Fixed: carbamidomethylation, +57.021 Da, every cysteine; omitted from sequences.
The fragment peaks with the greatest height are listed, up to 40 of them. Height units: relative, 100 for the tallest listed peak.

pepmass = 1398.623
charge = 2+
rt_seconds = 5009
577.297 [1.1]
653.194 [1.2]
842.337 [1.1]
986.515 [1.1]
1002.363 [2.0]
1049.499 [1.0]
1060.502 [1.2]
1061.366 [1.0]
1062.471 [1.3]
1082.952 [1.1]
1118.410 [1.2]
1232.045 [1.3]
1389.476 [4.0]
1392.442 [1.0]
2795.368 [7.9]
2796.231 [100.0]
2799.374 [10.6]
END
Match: AQYITDGEVCVQAFLVCCTEM[+15.9949]ASK
Est. probability: 60%
Also possible: -
Neutral mass: 2795.231 Da
Fragment matches: 842.337 is y7 | 1002.363 is y8 | 577.297 is b5 | 2796.231 is precursor

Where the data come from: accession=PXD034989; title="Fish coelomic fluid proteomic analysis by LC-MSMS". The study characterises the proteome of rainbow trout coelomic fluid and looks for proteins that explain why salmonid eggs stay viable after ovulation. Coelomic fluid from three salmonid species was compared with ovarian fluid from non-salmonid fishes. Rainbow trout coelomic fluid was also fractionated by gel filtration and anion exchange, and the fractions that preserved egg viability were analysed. Digestion protease: trypsin. Spectra were acquired on timsTOF Pro.